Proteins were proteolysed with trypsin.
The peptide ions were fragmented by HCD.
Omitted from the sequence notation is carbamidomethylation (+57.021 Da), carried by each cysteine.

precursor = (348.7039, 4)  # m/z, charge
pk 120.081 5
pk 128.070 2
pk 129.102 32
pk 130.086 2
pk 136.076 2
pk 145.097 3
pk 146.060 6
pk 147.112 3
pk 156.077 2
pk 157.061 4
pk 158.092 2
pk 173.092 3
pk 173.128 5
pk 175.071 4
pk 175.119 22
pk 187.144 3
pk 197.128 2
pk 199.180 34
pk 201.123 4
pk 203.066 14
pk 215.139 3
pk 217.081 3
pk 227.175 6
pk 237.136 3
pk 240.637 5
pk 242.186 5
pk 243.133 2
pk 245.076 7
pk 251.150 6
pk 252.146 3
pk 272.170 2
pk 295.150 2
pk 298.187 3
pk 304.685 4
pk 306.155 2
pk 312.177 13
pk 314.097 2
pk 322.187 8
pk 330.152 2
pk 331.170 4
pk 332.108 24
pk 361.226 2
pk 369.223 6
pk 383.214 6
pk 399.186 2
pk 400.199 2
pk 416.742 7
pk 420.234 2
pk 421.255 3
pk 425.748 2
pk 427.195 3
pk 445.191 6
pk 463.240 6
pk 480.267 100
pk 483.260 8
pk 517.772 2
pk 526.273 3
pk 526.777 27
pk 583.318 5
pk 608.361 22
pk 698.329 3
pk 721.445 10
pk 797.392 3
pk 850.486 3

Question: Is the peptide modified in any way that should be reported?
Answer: Modifications to report: none.

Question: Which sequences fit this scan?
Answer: LILSDELKPAHR
Est. probability: 99%

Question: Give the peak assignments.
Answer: 480.267 is y4, 199.180 is a2, 526.777 is y9++, 332.108 is int. SDE, 175.119 is y1, 608.361 is y5, 203.066 is int. SD, 312.177 is y2, 721.445 is y6, 483.260 is y8++, 245.076 is int. DE, 416.742 is y7-H2O++, 383.214 is y3, 445.191 is int. LSDE, 463.240 is y4-NH3, 227.175 is b2, 173.128 is int. LS-CO, 242.186 is int. LK, 240.637 is y4++, 583.318 is y10++, 175.071 is int. SD-CO, 201.123 is int. LS, 304.685 is y5++, 215.139 is int. EL-CO, 850.486 is y7, 217.081 is int. DE-CO, 314.097 is int. SDE-H2O, 425.748 is y7++, 361.226 is y6++, 295.150 is y2-NH3, 306.155 is int. PAH, 243.133 is int. EL, 517.772 is y9-H2O++, 158.092 is y1-NH3

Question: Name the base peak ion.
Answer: The annotation at m/z 480.267 is y4, which stands for the last 4 residues (PAHR), charge 1+.

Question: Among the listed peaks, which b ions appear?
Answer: b2.

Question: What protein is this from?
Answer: Phosphatidylinositol 4-kinase beta (PI4KB, Q9UBF8), residues 239 to 250.

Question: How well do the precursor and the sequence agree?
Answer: The error is -4.8 ppm, given a calculated m/z of 348.7056.